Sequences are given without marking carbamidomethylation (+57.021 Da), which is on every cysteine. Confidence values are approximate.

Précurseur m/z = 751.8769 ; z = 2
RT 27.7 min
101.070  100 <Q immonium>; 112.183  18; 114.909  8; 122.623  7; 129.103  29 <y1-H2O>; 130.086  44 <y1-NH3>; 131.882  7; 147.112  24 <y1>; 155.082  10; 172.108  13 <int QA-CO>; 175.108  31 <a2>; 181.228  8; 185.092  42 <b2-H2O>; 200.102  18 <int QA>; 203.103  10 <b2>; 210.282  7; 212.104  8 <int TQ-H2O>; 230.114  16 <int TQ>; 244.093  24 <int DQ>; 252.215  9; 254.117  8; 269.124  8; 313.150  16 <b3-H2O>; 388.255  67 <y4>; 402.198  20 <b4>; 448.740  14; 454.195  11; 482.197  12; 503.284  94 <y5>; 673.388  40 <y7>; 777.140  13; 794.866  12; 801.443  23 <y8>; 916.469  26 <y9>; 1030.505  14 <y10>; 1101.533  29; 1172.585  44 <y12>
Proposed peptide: TTQAANDQGLN[Deamidated]GALK 0.99
Modified residues: deamidation on N11 | Calculated monoisotopic mass: 1501.7373 Da | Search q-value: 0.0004 | From protein: Putative K(+)-stimulated pyrophosphate-energized sodium pump (hppA, S6A377) | Order not fixed by the main ion series: G9-L10, G12-L14

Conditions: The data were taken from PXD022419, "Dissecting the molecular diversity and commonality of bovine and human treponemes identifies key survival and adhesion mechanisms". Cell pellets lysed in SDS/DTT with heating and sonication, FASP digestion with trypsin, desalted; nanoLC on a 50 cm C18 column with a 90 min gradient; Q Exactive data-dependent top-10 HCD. Conditions of this sample: organism: Treponema pedis; material: cell pellet. The digesting enzyme was trypsin. Recorded on Q Exactive.